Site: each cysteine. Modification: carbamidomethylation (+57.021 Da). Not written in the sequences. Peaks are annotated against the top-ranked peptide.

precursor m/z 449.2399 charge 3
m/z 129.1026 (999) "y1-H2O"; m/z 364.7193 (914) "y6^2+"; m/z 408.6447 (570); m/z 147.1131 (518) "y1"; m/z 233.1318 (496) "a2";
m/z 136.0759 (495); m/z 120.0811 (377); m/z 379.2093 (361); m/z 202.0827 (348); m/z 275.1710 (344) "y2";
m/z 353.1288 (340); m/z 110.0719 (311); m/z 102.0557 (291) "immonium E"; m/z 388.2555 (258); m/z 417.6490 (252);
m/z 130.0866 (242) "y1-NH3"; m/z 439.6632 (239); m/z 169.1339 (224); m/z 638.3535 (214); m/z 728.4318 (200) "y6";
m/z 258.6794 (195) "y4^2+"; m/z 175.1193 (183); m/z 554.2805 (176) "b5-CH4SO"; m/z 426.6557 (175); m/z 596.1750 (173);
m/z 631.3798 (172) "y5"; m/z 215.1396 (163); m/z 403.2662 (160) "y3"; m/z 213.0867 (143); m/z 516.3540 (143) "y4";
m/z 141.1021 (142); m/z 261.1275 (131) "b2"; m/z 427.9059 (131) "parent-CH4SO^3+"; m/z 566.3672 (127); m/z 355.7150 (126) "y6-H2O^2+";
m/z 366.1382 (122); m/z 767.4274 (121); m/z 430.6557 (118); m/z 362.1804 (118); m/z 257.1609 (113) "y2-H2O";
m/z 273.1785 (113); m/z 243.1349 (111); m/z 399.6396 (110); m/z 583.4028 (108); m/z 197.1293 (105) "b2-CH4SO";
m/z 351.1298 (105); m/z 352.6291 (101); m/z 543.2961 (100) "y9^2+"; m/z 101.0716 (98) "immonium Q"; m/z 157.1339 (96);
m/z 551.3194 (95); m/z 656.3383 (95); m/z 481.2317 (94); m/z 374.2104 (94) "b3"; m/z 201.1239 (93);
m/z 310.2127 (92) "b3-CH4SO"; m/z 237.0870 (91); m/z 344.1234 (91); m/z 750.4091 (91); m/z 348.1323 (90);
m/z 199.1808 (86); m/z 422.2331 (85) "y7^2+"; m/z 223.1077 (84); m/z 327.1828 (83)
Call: M[Oxidation]IIEDPDIKQK 0.99
Elemental formula: C58H100N14O20S
Error: +1.5 ppm
Explained intensity: 45%
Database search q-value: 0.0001
Protein: tRNA pseudouridine synthase 1 (PUS1, Q12211)
Location: 148-158
Protein's organism: Saccharomyces cerevisiae
Measured neutral mass: 1344.698 Da

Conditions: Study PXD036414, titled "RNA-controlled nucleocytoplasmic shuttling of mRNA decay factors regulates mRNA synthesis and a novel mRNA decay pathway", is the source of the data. In terms of species, the sample is from Saccharomyces cerevisiae. Sample details: treatment: anti-FLAG pull-down (bait Xrn1-FLAG); extract: SDS-PAGE in-gel tryptic digest. The digesting enzyme was trypsin. The peptide ions were fragmented by HCD; the mass spectrometer was Q Exactive.